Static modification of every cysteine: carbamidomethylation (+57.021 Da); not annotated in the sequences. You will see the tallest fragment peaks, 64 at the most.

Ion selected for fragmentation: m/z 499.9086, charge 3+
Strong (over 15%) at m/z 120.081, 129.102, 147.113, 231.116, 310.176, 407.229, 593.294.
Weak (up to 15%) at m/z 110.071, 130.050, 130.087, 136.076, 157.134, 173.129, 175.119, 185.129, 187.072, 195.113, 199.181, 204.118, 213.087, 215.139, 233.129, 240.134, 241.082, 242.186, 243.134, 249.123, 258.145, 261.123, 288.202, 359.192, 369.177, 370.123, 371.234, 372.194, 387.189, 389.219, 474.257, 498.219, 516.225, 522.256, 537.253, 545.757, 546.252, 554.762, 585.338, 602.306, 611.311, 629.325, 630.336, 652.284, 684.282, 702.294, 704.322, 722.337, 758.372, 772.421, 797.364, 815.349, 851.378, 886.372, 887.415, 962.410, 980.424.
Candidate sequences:
1. EFLKEEEADPYK, 99%
PTMs: none | Elemental formula: C68H100N14O24 | Monoisotopic mass: 1496.7035 Da | Matched intensity: 72% | Stretches of unproven order: E1-L3
Peaks accounted for: 407.229 [y3], 129.102 [y1-H2O], 593.294 [y5], 147.113 [y1], 120.081 [immonium F], 310.176 [y2], 249.123 [a2], 233.129 [PY-CO internal], 522.256 [y4], 136.076 [immonium Y], 758.372 [b6-H2O], 629.325 [b5-H2O], 554.762 [y9(2+)], 261.123 [PY internal], 887.415 [b7-H2O], 980.424 [y8], 722.337 [y6], 242.186 [LK internal], 130.087 [y1-NH3], 546.252 [b9(2+)], 851.378 [y7], 204.118 [y3(2+)], 962.410 [y8-H2O], 389.219 [y3-H2O], 387.189 [KEE internal], 545.757 [y9-H2O(2+)], 187.072 [AD internal], 704.322 [y6-H2O], 240.134 [KE-H2O internal], 213.087 [DP internal], 369.177 [KEE-H2O internal], 258.145 [KE internal], 372.194 [b3-H2O]

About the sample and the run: The sample: run type: standard. Fragmentation method: HCD. Source: synthetic peptides.